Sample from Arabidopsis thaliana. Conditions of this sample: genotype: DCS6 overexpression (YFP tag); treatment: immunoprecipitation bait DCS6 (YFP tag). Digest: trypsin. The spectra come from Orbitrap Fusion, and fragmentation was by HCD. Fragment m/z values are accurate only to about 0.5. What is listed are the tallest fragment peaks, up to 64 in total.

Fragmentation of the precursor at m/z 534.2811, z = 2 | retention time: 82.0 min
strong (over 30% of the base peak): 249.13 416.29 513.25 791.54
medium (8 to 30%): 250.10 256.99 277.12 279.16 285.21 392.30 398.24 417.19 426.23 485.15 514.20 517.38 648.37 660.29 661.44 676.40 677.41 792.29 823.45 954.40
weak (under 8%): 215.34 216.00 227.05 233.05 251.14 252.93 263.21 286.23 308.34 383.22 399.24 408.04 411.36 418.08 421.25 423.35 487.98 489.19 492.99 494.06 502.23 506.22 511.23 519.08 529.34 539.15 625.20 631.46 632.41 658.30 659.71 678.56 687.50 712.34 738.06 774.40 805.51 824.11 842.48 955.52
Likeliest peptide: LYDFIHFL
Confidence in the match: 0.99
Runners-up: none in contention
PTMs: none
Calculated mass: 1066.5488 Da
Error: -1.0 ppm
Cleavages seen: 6 of 7
Peptide ends: one end was not made by the enzyme
Labelled peaks: 279.16 = y2, 416.29 = y3, 529.34 = y4, 676.40 = y5, 791.54 = y6, 954.40 = y7, 277.12 = b2, 392.30 = b3, 398.24 = y3-H2O, 249.13 = a2, 417.19 = y3 M+1, 677.41 = y5 M+1, 955.52 = y7 M+1